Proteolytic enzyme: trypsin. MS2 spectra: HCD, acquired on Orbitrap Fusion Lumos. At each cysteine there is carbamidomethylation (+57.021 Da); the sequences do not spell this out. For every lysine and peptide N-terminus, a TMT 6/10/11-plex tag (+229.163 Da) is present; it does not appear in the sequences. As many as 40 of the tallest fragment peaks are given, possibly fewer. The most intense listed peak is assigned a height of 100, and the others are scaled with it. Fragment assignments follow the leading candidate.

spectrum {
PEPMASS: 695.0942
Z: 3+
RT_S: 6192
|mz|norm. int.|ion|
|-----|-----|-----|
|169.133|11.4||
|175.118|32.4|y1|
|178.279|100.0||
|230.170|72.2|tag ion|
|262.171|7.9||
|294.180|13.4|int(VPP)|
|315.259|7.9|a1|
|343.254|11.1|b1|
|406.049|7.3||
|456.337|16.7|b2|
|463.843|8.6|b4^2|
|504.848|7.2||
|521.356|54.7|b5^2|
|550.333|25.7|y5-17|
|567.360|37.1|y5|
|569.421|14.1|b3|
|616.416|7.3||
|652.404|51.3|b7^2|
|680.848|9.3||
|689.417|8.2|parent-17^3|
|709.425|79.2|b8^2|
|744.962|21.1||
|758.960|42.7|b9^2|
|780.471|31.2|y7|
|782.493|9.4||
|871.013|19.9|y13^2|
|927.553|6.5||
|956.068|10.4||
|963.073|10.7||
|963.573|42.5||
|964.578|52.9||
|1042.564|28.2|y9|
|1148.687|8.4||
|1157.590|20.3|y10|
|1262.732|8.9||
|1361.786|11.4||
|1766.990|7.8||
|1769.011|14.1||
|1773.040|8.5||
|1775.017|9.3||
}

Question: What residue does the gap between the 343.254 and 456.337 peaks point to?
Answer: Gap 113.083: leucine or isoleucine (L/I), residue mass 113.084.

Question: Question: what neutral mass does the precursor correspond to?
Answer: (m/z − 1.00728) × 3 = 2082.261 Da.

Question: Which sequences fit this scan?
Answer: LLLKDFDNVPPVVR (99%)